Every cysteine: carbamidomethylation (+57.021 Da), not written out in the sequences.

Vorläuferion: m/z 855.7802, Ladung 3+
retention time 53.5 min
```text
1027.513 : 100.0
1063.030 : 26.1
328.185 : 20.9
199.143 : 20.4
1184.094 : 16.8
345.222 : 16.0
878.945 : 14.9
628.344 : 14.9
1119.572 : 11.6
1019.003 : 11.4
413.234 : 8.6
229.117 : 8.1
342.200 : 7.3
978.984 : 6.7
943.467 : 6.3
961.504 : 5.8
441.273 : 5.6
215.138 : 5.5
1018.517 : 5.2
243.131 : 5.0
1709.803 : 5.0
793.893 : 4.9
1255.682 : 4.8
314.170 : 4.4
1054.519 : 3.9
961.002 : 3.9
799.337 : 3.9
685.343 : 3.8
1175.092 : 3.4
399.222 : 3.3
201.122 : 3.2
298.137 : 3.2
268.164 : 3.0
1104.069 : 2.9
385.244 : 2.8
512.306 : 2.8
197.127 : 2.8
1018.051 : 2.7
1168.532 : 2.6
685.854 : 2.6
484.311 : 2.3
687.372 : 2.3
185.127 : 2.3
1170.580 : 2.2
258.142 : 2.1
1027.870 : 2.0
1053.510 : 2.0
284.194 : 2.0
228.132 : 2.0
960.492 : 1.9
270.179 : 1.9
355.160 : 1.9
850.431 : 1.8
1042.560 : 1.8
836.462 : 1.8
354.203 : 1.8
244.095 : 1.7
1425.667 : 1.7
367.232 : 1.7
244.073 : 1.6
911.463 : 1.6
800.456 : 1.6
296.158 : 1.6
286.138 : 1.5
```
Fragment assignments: 345.222 y3; 687.372 y6; 800.456 y7; 1042.560 y9; 1255.682 y11; 628.344 y11++; 685.854 y12++; 793.893 y14++; 850.431 y15++; 878.945 y16++; 943.467 y17++; 978.984 y18++; 1027.513 y19++; 1063.030 y20++; 1119.572 y21++; 1184.094 y22++; 199.143 b2; 328.185 b3; 441.273 b4; 512.306 b5; 1019.003 y19-NH3++; 1054.519 y20-NH3++; 1175.092 y22-H2O++; 484.311 a5; 185.127 internal-LA; 201.122 internal-LS; 215.138 internal-EL-CO; 228.132 internal-LN; 229.117 internal-VE; 243.131 internal-EL; 258.142 internal-GLS; 286.138 internal-DAV; 296.158 internal-ELA-H2O; 298.137 internal-PAE; 314.170 internal-ELA; 342.200 internal-VEL; 355.160 internal-PAEG; 413.234 internal-VELA
Leading candidate: VVELAPAEGLSEDGRNQILNDAVR - high
Mods: none
Calculated monoisotopic mass: 2564.3194 Da
Precursor mass error: -0.3 ppm
Explained intensity: 83%
Organism: Phaeodactylum tricornutum
Observed mass: 2564.319 Da

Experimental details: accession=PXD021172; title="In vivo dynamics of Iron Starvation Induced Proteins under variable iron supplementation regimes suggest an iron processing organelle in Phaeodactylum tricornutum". Sample from Phaeodactylum tricornutum. Sample details: material: cells. The protease used was trypsin. The data come from Q Exactive Plus.